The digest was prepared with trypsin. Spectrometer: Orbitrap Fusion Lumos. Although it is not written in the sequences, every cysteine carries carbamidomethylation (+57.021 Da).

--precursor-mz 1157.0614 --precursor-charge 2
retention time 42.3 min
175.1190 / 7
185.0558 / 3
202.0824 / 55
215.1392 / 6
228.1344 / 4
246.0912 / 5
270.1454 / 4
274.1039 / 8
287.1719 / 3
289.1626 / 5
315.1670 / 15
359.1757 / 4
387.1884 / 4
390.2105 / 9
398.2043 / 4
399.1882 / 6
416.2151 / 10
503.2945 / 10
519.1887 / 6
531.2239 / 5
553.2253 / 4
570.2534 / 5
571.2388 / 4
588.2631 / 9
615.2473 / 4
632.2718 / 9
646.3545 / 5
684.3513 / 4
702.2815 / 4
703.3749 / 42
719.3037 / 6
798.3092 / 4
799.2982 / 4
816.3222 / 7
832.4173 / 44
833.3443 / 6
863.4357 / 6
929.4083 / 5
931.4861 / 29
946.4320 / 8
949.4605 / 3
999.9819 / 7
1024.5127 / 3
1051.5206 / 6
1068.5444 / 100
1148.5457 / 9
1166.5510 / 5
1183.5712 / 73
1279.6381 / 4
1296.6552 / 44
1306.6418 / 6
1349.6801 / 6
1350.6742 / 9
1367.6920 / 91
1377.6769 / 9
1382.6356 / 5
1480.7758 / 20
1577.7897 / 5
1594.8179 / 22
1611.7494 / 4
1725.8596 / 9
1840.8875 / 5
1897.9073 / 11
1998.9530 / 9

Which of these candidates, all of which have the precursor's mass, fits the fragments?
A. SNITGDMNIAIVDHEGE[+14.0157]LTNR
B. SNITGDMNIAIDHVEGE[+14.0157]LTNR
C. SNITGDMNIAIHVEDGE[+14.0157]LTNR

B. Matched b and y ions by option: 27 for A, 30 for B and 26 for C.

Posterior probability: 90%
Peak labels: y9 1068.54; y12 1367.69; y10 1183.57; b2 202.08; y7 832.42; y11 1296.66; y6 703.37; y8 931.49; y14 1594.82; y13 1480.78; b3 315.17; y17 1897.91; y4 503.29; b4 416.22; b6 588.26; parent-NH3 2+ 1148.55; y3 390.21; y18 1998.95; y15 1725.86; y12-NH3 1350.67; b9 946.43; internal TGD 274.10; y1 175.12; y18 2+ 999.98; b8-NH3 816.32; y9-NH3 1051.52; y15 2+ 863.44; y12-H2O 1349.68; internal IT 215.14; b7 719.30; b8 833.34; b4-NH3 399.19; b9-NH3 929.41; internal MN 246.09; y2 289.16; y10-NH3 1166.55; b6-H2O 570.25; y14-NH3 1577.79; y5 646.35; y16 1840.89; b13 1382.64; b7-NH3 702.28; internal ITGD 387.19; internal NI 228.13; y12 2+ 684.35; b4-H2O 398.20; internal MNI 359.18; y11-NH3 1279.64; b6-NH3 571.24; y17 2+ 949.46; a3 287.17; b2-NH3 185.06